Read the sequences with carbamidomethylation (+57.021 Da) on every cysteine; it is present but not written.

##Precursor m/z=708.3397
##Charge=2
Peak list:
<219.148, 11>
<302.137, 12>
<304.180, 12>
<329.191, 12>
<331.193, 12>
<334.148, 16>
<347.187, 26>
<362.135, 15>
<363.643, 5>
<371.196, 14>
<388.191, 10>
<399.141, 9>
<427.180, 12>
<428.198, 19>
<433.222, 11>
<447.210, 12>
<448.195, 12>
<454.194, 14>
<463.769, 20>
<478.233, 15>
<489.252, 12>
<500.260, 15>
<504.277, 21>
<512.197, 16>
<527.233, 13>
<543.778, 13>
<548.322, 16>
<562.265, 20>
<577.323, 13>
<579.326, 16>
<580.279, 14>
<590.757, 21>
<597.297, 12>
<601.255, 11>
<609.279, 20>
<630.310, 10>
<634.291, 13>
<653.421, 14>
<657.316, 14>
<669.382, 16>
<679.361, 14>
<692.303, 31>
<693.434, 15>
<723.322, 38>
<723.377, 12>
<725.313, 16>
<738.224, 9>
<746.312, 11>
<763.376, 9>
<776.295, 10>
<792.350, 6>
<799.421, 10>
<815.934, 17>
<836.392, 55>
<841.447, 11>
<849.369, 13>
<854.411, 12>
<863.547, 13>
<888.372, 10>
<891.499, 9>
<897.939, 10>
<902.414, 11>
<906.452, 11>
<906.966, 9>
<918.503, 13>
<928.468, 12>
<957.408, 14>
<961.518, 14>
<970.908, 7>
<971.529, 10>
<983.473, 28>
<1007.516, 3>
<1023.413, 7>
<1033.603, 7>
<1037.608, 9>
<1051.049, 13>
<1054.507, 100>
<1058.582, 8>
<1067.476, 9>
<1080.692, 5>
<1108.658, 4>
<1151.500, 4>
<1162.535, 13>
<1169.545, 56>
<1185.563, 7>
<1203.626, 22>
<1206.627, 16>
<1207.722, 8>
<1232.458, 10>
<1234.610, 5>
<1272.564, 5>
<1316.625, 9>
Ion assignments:
m/z 347.187: y3
m/z 478.233: y4
m/z 609.279: y5
m/z 723.322: y6
m/z 836.392: y7
m/z 983.473: y8
m/z 1054.507: y9
m/z 1169.545: y10
m/z 1316.625: y11
m/z 580.279: b5
m/z 1151.500: y10-H2O
m/z 562.265: b5-H2O
m/z 219.148: a2
Candidates:
1. VFDAFLNMMAEK: 99%
Chemical formula: C64H98N14O18S2; Calculated mass: 1414.6625 Da; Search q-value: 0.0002; Residues whose order the peaks leave open: A10-K12

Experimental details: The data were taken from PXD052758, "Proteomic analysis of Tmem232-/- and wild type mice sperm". Sample source (organism): Mus musculus. Sample details: material: sperm from caudal epididymis; time: 8 weeks old; multiplexed genotypes: Tmem232 knockout and wild type. The protease here was trypsin. Spectra from timsTOF Pro. Fragments with a clear isotope pattern were recalculated as singly charged ions.